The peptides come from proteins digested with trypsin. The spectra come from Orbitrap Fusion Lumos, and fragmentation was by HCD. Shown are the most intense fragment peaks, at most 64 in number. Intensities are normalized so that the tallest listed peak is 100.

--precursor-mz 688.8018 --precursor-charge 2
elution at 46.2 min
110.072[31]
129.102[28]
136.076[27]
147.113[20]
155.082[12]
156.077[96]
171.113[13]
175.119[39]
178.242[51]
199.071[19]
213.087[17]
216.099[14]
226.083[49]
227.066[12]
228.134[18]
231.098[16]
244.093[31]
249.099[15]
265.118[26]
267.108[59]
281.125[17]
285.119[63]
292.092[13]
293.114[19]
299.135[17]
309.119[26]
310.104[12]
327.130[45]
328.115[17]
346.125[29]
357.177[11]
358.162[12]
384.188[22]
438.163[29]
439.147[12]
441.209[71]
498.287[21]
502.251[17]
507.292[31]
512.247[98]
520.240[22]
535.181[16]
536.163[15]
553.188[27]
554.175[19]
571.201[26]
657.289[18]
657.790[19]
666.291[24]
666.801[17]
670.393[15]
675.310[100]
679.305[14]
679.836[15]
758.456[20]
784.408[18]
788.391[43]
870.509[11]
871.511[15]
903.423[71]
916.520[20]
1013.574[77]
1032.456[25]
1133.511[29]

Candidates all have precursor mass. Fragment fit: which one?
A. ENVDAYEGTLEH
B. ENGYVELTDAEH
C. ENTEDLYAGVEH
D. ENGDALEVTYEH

C, peptide ENTEDLYAGVEH.

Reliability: very high, 99%
Labelled peaks: 110.072 imm(H); 136.076 imm(Y); 156.077 y1; 213.087 internal TE-18; 216.099 a2; 226.083 b2-18; 227.066 b2-17; 228.134 internal AGV; 231.098 internal TE; 244.093 b2; 267.108 y2-18; 285.119 y2; 327.130 b3-18; 328.115 b3-17; 346.125 internal TED; 357.177 internal AGVE; 358.162 internal EDL; 384.188 y3; 441.209 y4; 512.247 y5; 571.201 b5-18; 675.310 y6; 788.391 y7; 903.423 y8; 1032.456 y9; 1133.511 y10